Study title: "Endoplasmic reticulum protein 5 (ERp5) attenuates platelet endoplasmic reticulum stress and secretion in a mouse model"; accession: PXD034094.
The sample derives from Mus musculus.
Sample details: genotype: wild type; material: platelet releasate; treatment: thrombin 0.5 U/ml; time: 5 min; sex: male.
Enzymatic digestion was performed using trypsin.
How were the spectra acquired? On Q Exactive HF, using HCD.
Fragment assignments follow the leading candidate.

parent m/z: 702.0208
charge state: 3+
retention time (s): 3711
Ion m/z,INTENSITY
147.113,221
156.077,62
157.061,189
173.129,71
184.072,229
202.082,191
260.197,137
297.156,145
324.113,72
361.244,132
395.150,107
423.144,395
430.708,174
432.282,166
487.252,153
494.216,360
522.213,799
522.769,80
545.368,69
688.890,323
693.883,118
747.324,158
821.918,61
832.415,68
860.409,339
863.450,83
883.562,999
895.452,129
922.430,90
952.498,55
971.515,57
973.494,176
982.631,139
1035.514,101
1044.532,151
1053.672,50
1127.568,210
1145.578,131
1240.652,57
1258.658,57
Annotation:
147.113: y1
184.072: b2-H2O
202.082: b2
297.156: b3-H2O
821.918: y15^2+
863.450: y16-CH4SO^2+
895.452: y16^2+
922.430: y8
971.515: y9-CH4SO
1035.514: y9
Sequences that fit:
1. (cam)-GSIFNLGSHVLSLEQGNM(ox)K | 0.40